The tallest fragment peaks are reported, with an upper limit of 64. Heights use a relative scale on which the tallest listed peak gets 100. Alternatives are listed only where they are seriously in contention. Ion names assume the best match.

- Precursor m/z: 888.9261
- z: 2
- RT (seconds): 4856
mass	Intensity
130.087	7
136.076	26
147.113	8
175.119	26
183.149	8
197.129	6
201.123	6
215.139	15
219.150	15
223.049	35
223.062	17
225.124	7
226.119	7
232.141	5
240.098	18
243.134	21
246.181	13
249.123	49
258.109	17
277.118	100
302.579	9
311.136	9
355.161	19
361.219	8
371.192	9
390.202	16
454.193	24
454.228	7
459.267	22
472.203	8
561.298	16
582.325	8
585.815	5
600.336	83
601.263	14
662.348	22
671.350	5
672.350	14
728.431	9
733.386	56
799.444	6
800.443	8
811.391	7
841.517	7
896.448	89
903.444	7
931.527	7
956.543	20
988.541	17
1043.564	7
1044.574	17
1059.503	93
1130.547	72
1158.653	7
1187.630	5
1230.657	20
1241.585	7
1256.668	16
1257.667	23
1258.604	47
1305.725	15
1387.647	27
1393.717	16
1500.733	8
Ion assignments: 175.119 (y1), 361.219 (y3), 561.298 (y5), 662.348 (y6), 733.386 (y7), 896.448 (y8), 1059.503 (y9), 1130.547 (y10), 1258.604 (y11), 1387.647 (y12), 1500.733 (y13), 277.118 (b2), 390.202 (b3), 1241.585 (y11-17), 249.123 (a2), 215.139 (int. EL-28), 225.124 (int. EL-18), 240.098 (int. EQ-18), 243.134 (int. EL), 258.109 (int. EQ), 371.192 (int. LEQ), 136.076 (immonium Y)
Putative peptide: FELEQAYYATAESVR (near certain, 99%)
Chemical formula: C80H117N19O27
Error: +0.6 ppm
Backbone bonds with an ion: 11 of 14
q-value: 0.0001
Protein's organism: Cajanus cajan
Measured neutral mass: 1775.838 Da
Residues the ladder does not order: F1-E2, A11-E12, S13-V14

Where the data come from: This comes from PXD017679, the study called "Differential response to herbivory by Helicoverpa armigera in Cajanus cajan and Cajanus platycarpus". Sample from Cajanus cajan. Sample conditions: material: leaf. Protease: trypsin. MS used: Q Exactive HF.